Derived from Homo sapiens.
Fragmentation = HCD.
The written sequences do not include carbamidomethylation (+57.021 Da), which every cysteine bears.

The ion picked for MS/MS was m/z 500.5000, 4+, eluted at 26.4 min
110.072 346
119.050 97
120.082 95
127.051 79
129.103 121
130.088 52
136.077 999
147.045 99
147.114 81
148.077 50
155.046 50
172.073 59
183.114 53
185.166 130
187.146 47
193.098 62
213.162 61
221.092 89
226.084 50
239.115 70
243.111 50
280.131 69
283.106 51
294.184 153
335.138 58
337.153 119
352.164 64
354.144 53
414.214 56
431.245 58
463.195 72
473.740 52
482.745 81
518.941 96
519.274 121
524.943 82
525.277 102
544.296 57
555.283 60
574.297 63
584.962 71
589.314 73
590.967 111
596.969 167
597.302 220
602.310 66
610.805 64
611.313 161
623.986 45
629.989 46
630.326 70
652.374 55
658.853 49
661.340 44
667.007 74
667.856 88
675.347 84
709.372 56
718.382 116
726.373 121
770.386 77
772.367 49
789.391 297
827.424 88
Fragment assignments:
- y1+, 147.114
- y2+, 294.184
- y3+, 431.245
- y5+, 589.314
- y6+, 726.373
- y7+, 827.424
- y7++, 414.214
- y8++, 482.745
- y11++, 611.313
- y12++, 667.856
- y13++, 718.382
- y14+++, 524.943
- y16+++, 596.969
- y17+++, 629.989
- y1-H2O+, 129.103
- y1-NH3+, 130.088
- y8-H2O++, 473.740
- y11-H2O++, 602.310
- y12-H2O++, 658.853
- y13-H2O++, 709.372
- b2-H2O+, 193.098
- b3-H2O+, 280.131
- a2+, 183.114
- parent+++, 667.007
- SEH internal, 354.144
- Imm-H, 110.072
- Imm-F, 120.082
- y14+++ iso1, 525.277
- y16+++ iso1, 597.302
- y17+++ iso1, 630.326
Interpretation: [Gln->pyro-Glu]-QVSEHTLGTVHTHSAHFK (highly likely)
Modified residues: cyclisation to pyroglutamate on the N-terminus
Calculated monoisotopic mass: 1997.9708 Da
Precursor mass error: +0.1 ppm
Intensity explained: 45%
Bond coverage: 13 of 17
From protein: Amine oxidase [copper-containing] 3 (AOC3, Q16853)
Residues: 510-527
Taxon: Homo sapiens
Order taken from the database: S3-E4, G8-V10, S14-A15